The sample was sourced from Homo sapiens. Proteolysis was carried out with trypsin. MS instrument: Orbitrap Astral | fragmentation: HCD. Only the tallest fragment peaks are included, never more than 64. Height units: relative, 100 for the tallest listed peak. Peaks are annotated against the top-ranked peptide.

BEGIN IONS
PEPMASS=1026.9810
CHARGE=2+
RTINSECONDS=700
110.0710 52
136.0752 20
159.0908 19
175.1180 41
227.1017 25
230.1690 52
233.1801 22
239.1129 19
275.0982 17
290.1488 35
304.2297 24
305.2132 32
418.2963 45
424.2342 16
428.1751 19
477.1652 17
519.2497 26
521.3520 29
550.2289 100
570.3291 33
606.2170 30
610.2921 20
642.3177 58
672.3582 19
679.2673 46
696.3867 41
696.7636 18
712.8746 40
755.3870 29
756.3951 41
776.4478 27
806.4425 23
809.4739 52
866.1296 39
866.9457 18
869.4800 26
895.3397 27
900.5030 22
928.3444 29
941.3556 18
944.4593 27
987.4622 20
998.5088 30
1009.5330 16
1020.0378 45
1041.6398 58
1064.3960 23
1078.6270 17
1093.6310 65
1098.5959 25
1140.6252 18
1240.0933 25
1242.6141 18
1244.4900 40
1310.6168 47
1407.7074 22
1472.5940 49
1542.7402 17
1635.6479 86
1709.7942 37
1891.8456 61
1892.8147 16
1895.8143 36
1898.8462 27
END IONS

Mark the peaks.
{"y1 +R": 175.12, "y2 +D": 290.15, "y4 +ME": 550.23, "y5 +E": 679.27, "y7 +SE": 895.34, "y9 +YW": 1244.49, "y11 +DI": 1472.59, "y12 +Y": 1635.65, "b1 +[TMTpro]-L": 418.30, "b3 +YD": 696.39, "b4 +I": 809.47, "y8-NH3": 1064.40, "SEEM internal": 477.17, "immonium Y": 136.08, "immonium W": 159.09, "intact tag": 305.21}

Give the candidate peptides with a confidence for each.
{"[TMTpro]-LYDIYWSEEMEDR": "firm"}

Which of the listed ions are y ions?
y1, y2, y4, y5, y7, y9, y11 and y12.